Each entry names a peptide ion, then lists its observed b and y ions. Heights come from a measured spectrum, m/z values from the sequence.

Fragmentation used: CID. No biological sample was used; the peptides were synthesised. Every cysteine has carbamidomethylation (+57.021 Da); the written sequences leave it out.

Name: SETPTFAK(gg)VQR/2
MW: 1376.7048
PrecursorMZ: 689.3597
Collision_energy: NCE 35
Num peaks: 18
217.082 20 b2+
303.178 40 y2+
318.130 50 b3+
402.246 80 y3+
482.272 20 y7++
530.799 999 y8++
581.322 569 y9++
644.384 110 y4+
663.298 40 b6+
715.421 140 y5+
734.336 20 b7+
862.489 80 y6+
963.537 30 y7+
976.473 40 b8+
1060.590 190 y8+
1075.542 30 b9+
1161.637 10 y9+
1203.600 40 b10+

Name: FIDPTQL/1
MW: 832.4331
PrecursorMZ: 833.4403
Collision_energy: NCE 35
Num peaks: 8
260.160 40 y2+
361.208 60 y3+
376.187 30 b3+
458.261 999 y4+
473.239 20 b4+
573.288 539 y5+
574.287 120 b5+
702.346 949 b6+

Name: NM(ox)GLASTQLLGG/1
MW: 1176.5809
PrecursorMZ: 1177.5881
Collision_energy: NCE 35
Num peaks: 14
432.191 20 b4+
503.228 40 b5+
588.335 20 y6+
590.260 30 b6+
675.367 50 y7+
691.308 30 b7+
746.404 50 y8+
819.367 120 b8+
859.488 20 y9+
916.510 110 y10+
932.451 410 b9+
1045.535 999 b10+
1063.545 50 y11+
1102.556 310 b11+

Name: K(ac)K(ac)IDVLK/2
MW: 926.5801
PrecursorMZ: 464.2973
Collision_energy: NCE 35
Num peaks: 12
147.113 150 y1+
260.197 140 y2+
341.218 230 b2+
359.265 599 y3+
379.245 250 y6++
454.302 150 b3+
474.292 200 y4+
569.329 569 b4+
587.376 679 y5+
668.398 220 b5+
757.482 999 y6+
781.482 290 b6+

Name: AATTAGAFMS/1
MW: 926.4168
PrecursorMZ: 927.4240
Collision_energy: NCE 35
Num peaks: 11
416.214 27 b5+
455.196 53 y4+
473.235 40 b6+
512.217 53 y5+
544.273 173 b7+
583.254 107 y6+
684.302 107 y7+
691.341 493 b8+
785.350 107 y8+
822.381 999 b9+
856.387 53 y9+

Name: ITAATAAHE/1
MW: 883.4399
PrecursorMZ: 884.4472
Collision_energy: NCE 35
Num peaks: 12
285.119 210 y2+
356.156 210 y3+
357.213 20 b4+
427.194 120 y4+
458.261 20 b5+
528.241 200 y5+
529.298 70 b6+
599.278 130 y6+
600.335 180 b7+
670.315 130 y7+
737.394 999 b8+
771.363 50 y8+

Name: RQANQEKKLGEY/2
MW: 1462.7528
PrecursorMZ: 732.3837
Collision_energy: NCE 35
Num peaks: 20
311.124 20 y2+
428.225 10 b7++
433.735 10 y7++
470.247 90 b4+
481.229 60 y4+
492.273 180 b8++
548.815 420 b9++
554.785 10 y9++
577.325 90 b10++
598.306 60 b5+
609.324 230 y5+
641.847 999 b11++
654.333 70 y11++
727.348 50 b6+
855.443 320 b7+
866.462 20 y7+
983.538 150 b8+
1096.622 30 b9+
1108.563 20 y9+
1179.600 20 y10+

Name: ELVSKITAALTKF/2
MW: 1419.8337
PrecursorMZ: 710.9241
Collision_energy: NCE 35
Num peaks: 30
243.134 166 b2+
294.181 333 y2+
342.202 83 b3+
395.229 321 y3+
429.234 95 b4+
432.763 12 y8++
457.271 36 b9++
496.811 83 y9++
508.313 274 y4+
513.813 48 b10++
540.327 166 y10++
557.329 131 b5+
564.337 83 b11++
579.350 297 y5+
589.861 666 y11++
628.385 250 b12++
646.403 416 y12++
650.387 333 y6+
670.413 428 b6+
751.435 749 y7+
771.461 262 b7+
842.498 238 b8+
864.519 999 y8+
913.535 321 b9+
992.614 297 y9+
1026.619 714 b10+
1079.646 833 y10+
1127.667 951 b11+
1178.714 202 y11+
1255.762 24 b12+

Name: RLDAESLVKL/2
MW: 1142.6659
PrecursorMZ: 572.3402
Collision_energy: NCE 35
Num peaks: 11
260.197 180 y2+
359.265 30 y3+
385.219 80 b3+
506.793 40 b9++
559.381 50 y5+
585.299 70 b5+
672.331 40 b6+
759.461 50 y7+
785.415 260 b7+
884.484 999 b8+
1012.579 30 b9+